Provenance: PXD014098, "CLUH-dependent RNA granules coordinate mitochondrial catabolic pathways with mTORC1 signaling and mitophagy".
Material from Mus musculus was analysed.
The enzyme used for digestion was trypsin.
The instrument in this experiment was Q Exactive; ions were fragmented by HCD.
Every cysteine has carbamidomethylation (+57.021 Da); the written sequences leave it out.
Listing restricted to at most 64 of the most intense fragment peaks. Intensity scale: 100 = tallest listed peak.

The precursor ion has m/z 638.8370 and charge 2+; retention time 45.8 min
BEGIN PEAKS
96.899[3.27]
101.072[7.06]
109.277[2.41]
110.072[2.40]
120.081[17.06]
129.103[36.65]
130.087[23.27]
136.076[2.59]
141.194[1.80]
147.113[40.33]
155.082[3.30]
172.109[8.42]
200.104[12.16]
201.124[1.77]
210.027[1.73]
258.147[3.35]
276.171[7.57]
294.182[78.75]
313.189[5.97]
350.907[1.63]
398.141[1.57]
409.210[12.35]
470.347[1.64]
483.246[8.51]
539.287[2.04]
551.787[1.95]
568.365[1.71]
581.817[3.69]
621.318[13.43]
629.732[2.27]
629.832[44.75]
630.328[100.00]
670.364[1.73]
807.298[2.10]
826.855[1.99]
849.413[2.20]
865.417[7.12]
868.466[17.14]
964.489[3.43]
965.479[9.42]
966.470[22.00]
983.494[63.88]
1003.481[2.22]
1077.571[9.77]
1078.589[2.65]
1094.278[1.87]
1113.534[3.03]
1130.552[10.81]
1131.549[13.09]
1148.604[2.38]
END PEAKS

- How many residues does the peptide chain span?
  11 residues.

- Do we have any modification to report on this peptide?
  No reportable modification.

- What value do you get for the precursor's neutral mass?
  Using (m/z − 1.00728) × 2, the mass is 1275.659 Da.

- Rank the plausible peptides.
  {"QALVRQGDDFK": "confident, 99%"}

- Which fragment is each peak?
  101.072 [a1]; 120.081 [imm F]; 129.103 [y1-18]; 130.087 [y1-17]; 147.113 [y1]; 172.109 [a2]; 200.104 [b2]; 276.171 [b5-17^2]; 294.182 [y2]; 313.189 [b3]; 409.210 [y3]; 483.246 [b9-18^2]; 539.287 [y9^2]; 568.365 [b5]; 629.832 [prec-18^2]; 630.328 [prec-17^2]; 865.417 [y7]; 868.466 [b8]; 964.489 [y8]; 965.479 [b9-18]; 966.470 [b9-17]; 983.494 [b9]; 1077.571 [y9]; 1113.534 [b10-17]; 1130.552 [b10]; 1131.549 [b10+i]; 1148.604 [y10]